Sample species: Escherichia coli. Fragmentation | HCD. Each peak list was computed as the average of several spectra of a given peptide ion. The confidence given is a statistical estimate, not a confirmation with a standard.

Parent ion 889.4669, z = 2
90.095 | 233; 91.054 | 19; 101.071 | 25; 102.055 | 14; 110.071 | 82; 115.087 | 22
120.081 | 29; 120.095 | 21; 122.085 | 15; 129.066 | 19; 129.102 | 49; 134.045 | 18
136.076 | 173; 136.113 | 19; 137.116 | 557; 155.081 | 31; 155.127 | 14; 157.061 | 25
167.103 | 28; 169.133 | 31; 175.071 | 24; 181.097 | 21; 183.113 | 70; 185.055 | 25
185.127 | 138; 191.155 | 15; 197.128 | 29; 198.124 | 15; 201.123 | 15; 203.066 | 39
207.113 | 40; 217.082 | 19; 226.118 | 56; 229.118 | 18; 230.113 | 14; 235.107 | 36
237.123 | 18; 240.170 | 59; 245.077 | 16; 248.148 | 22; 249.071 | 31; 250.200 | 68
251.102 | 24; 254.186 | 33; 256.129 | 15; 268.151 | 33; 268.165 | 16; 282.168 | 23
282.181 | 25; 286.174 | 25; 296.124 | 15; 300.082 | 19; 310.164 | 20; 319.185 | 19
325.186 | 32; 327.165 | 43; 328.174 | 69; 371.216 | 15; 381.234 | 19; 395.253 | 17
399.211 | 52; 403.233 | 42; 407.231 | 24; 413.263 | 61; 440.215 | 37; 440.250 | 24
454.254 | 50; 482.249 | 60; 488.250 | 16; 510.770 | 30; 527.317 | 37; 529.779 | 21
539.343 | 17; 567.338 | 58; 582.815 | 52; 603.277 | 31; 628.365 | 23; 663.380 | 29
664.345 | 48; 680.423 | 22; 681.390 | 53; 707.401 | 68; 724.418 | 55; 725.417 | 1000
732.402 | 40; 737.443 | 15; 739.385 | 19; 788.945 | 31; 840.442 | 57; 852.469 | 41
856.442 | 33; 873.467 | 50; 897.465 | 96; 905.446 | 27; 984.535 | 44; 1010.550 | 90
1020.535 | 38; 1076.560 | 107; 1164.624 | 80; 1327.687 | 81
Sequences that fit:
#1 IK(cam)YAM(cam)IGDPTGALTR(cam) (prob. 0.30)
#2 (cam)-IKYAM(cam)IGDPTGALTR(cam) (prob. 0.15)
#3 IKYAM(cam)IGD(cam)PTGALTR(cam) (prob. 0.10)
Positional isomers that this scan does not fully resolve.
Assigned peaks (first sequence): {"b2-NH3": 282.181, "b7-H2O": 873.467, "Y immonium": 136.076}